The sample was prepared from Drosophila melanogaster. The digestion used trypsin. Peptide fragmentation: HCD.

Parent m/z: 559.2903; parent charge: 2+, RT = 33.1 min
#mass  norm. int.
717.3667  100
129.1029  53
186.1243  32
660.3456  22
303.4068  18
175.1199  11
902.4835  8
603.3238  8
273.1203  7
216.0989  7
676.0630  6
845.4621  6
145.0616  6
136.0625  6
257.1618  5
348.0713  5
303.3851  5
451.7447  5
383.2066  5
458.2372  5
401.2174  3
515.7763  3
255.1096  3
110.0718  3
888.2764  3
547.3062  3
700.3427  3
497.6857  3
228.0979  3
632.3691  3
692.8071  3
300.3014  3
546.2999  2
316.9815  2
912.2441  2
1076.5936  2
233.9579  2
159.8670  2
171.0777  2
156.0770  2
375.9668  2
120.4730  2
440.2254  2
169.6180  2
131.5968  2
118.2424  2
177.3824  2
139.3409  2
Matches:
#1 SGAGKGGGGGGSIR, 99%
PTMs: none
Monoisotopic mass: 1116.5636 Da
Explained intensity: 63%
Bond coverage: 9 of 13
Precursor neutral mass: 1116.566 Da
Specificity: one end was not made by the enzyme
Order not fixed by the main ion series: G9-I13
What each peak is: 145.0616 b2, 175.1199 y1, 186.1243 int(GK), 216.0989 b3, 255.1096 b4-H2O, 257.1618 int(AGK), 273.1203 b4, 383.2066 b5-H2O, 401.2174 b5, 440.2254 b6-H2O, 451.7447 y11(2+), 458.2372 b6, 515.7763 y13(2+), 546.2999 y6, 603.3238 y7, 660.3456 y8, 700.3427 y9-NH3, 717.3667 y9, 845.4621 y10, 902.4835 y11